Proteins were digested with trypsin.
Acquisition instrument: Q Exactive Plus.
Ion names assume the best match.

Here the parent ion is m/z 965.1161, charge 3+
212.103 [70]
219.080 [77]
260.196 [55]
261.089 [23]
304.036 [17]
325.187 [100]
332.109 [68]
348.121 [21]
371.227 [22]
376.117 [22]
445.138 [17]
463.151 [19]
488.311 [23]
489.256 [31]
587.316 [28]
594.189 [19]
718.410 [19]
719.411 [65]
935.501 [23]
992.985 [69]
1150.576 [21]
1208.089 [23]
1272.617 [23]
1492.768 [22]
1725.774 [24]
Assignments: 260.20 = y2 +LK; 488.31 = y4 +VE; 992.99 = y16^2; 1150.58 = y19^2 +LTT; 1208.09 = y20^2 +D; 1272.62 = y21^2 +E; 219.08 = b2 +MS; 594.19 = b5 +MED; 371.23 = y3-H2O; 332.11 = b3-H2O; 261.09 = ME internal; 348.12 = SME internal; 376.12 = MED internal; 463.15 = SMED internal
Potential peptides:
  MSMEDLTTPYFRDEELSC(cam)TVVELK (prob. 0.90)
Modified residues: carbamidomethylation on C18
Elemental formula: C124H197N29O44S3
Calculated mass: 2892.3231 Da
Share of listed intensity explained: 54%
Bonds covered: 7 of 23
Neutral mass: 2892.326 Da
Order not shown by the fragments: M1-S2, L6-T8, P9-V20, V21-E22, L23-K24